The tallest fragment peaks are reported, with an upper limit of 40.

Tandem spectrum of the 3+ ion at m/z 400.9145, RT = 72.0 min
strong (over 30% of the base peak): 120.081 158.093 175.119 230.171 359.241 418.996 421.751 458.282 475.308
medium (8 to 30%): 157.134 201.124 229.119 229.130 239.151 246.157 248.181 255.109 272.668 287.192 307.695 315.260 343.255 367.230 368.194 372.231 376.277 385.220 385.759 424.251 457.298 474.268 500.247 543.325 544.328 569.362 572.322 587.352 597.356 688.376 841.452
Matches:
- (tmt)-LDRLDLAR (prob. 0.99)
Chemical formula: C49[13C]4H94N15[15N]O15
Theoretical neutral mass: 1199.7189 Da
Intensity explained: 63%
Backbone bonds with an ion: 7 of 7
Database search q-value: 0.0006
Protein: Coatomer subunit epsilon (Cope, O89079)
Neutral mass: 1199.722 Da
Order not fixed by the main ion series: none
Ions assigned: y1 = 175.119, tag ion = 230.171, b5++ = 421.751, y3 = 359.241, b2 = 458.282, y1-NH3 = 158.093, y4 = 474.268, b1 = 343.255, b3-NH3 = 597.356, y2-NH3 = 229.130, y2 = 246.157, y5 = 587.352, b3++ = 307.695, a1 = 315.260, int. LD-CO = 201.124, y6++ = 372.231, int. LD = 229.119, y7-NH3 = 841.452, int. DRL = 385.220, int. DRLD = 500.247

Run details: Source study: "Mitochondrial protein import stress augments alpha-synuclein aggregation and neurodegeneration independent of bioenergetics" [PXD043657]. The specimen is from Mus musculus. Conditions of this sample: material: spinal cord, Triton X-100 insoluble fraction; extract: 0.5% Triton X-100 insoluble fraction. Digestion protease: trypsin. Mass spectrometer: Orbitrap Fusion Lumos.